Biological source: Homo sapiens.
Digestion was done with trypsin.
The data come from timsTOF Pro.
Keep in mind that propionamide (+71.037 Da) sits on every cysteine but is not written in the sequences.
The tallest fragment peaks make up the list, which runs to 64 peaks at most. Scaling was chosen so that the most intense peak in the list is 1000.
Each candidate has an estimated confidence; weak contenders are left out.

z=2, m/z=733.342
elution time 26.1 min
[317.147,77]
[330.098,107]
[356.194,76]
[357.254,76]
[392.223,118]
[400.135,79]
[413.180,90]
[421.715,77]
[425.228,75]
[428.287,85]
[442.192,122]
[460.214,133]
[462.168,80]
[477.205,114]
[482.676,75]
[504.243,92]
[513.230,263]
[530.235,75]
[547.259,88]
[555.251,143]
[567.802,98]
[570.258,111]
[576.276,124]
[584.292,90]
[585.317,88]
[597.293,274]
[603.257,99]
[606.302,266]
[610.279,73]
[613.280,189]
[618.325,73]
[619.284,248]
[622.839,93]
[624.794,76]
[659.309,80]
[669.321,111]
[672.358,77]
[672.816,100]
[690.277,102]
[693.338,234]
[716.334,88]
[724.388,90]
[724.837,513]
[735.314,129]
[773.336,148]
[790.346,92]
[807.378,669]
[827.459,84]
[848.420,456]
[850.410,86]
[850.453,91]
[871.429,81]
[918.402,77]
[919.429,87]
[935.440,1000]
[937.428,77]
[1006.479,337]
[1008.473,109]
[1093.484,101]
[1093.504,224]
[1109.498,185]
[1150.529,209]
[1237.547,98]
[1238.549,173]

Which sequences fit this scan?
#1 DLSGSAQNSGCLSR: 99%

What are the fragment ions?
b5-H2O = 442.192 | b6-H2O = 513.230 | y10^2 = 547.259 | y5 = 606.302 | y12-H2O^2 = 610.279 | y12^2 = 619.284 | b7 = 659.309 | y6 = 693.338 | p-NH3^2 = 724.837 | b8 = 773.336 | y7-NH3 = 790.346 | y7 = 807.378 | y8-NH3 = 918.402 | y8 = 935.440 | y9 = 1006.479 | y10 = 1093.504 | y11 = 1150.529 | y12 = 1237.547
Likely also present: AGLNCSTENM[+15.9949]PIK, 2+, precursor 732.84. Ions: b4 = 356.194 | y5 = 618.325 | y7 = 848.420 | y9 = 1109.498